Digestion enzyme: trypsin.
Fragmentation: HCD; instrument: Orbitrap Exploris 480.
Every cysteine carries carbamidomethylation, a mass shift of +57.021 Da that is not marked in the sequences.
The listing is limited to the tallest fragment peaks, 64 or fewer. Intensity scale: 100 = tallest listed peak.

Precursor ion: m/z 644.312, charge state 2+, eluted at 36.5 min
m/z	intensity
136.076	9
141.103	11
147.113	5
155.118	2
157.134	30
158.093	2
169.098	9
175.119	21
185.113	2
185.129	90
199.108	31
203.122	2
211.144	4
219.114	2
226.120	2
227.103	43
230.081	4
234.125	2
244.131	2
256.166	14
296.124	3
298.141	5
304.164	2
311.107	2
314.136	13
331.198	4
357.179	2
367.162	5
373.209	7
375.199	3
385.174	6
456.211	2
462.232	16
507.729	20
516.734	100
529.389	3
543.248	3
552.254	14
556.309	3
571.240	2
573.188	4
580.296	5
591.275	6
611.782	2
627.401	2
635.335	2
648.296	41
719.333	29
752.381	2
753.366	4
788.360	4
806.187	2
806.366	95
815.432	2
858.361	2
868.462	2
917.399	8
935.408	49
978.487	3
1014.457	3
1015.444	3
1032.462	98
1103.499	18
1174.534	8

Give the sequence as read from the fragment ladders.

The precursor ion (m/z 644.312, charge 2+) has a neutral mass of 1286.609 Da.

Stepping through the y ions from the C-terminus, beginning from water plus a proton (19.018):
y1 175.119: +156.101 = R
y2 304.164: +129.045 = E
y3 375.199: +71.035 = A
y4 462.232: +87.033 = S
y5 591.275: +129.043 = E
y6 648.296: +57.021 = G
y7 719.333: +71.037 = A
y8 806.366: +87.033 = S
y9 935.408: +129.042 = E
y10 1032.462: +97.054 = P
y11 1103.499: +71.037 = A
y12 1174.534: +71.035 = A
From: last y ion; to: whole peptide (MH+); difference: 113.08 = L/I

b series, read from the N-terminus, starting from a proton (1.007):
b2 185.129: +184.122 = a gap consistent with A + L/I
b3 256.166: +71.037 = A

Match = LAAPESAGESAER, mass (calc.) = 1286.610 Da. The ladders do not distinguish L from I.

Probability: 0.99
Fragment assignments: 141.10 = internal-AP-CO, 157.13 = a2+, 158.09 = y1-NH3+, 169.10 = internal-AP, 175.12 = y1+, 185.13 = b2+, 199.11 = internal-PE-CO, 227.10 = internal-PE, 256.17 = b3+, 296.12 = internal-PES-H2O, 298.14 = internal-APE, 304.16 = y2+, 314.14 = internal-PES, 375.20 = y3+, 385.17 = internal-APES, 462.23 = y4+, 507.73 = y10-H2O++, 516.73 = y10++, 543.25 = y11-H2O++, 552.25 = y11++, 571.24 = internal-PESAGE, 591.28 = y5+, 648.30 = y6+, 719.33 = y7+, 788.36 = y8-H2O+, 806.37 = y8+, 917.40 = y9-H2O+, 935.41 = y9+, 1014.46 = y10-H2O+, 1015.44 = y10-NH3+, 1032.46 = y10+, 1103.50 = y11+, 1174.53 = y12+